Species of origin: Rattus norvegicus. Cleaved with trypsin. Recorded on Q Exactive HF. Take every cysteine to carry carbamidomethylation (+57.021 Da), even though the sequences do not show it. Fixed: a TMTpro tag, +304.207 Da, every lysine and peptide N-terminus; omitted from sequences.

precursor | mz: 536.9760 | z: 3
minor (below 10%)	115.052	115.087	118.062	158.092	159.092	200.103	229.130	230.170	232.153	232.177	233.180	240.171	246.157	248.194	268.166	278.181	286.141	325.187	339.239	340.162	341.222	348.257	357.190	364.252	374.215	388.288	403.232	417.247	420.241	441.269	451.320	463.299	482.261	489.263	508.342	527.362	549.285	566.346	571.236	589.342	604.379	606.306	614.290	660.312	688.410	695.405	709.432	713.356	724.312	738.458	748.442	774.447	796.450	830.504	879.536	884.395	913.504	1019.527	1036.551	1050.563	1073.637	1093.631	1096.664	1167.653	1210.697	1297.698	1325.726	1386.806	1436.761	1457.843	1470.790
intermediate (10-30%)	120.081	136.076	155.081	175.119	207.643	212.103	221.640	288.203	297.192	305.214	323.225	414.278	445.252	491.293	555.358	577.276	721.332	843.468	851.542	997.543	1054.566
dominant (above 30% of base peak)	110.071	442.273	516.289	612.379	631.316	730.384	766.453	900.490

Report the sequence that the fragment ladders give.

Given a precursor m/z of 536.9760 and a charge of 3+, the neutral mass equals 1607.906 Da.

In the y series, reading runs from the C-terminus and begins at water plus a proton (19.018):
y1 175.119: +156.101 = R
y2 246.157: +71.038 = A
y3 374.215: +128.058 = Q
y4 445.252: +71.037 = A
y5 516.289: +71.037 = A
y6 631.316: +115.027 = D
y7 730.384: +99.068 = V
y8 843.468: +113.084 = L/I
y9 900.490: +57.022 = G
y10 997.543: +97.053 = P
y11 1054.566: +57.023 = G
y12 1167.653: +113.087 = L/I
Whole peptide (MH+) minus the last y ion: 441.26 = H with the terminal +304.21

The b series goes from the N-terminus, and its starting value is a proton (1.007):
b1 442.273: +441.266 = H with the terminal +304.21
b2 555.358: +113.085 = L/I
b3 612.379: +57.021 = G
b4 709.432: +97.053 = P
b5 766.453: +57.021 = G
b6 879.536: +113.083 = L/I
b8 1093.631: +214.095 = possibly D + V (order not shown)

The matched peptide reads HLGPGLVDAAQAR and has a calculated mass of 1607.907 Da. These steps cannot tell L from I.

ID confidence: confident
Peak identities: y1 175.119 | y2 246.157 | y3 374.215 | y4 445.252 | y5 516.289 | y6 631.316 | y7 730.384 | y8 843.468 | y9 900.490 | y10 997.543 | y11 1054.566 | y12 1167.653 | b1 442.273 | b1++ 221.640 | b2 555.358 | b2++ 278.181 | b3 612.379 | b4 709.432 | b5 766.453 | b6 879.536 | b8 1093.631 | y1-NH3 158.092 | y2-NH3 229.130 | y3-NH3 357.190 | y6-NH3 614.290 | y7-NH3 713.356 | y11-H2O 1036.551 | b5-H2O 748.442 | a1 414.278 | a2 527.362 | a5 738.458 | a6 851.542 | internal GP 155.081 | internal AQ 200.103 | internal GPG 212.103 | internal LGP 268.166 | internal VDA 286.141 | internal LGPG 325.187 | internal PGLVD 482.261 | Imm-H 110.071 | cleaved tag 305.214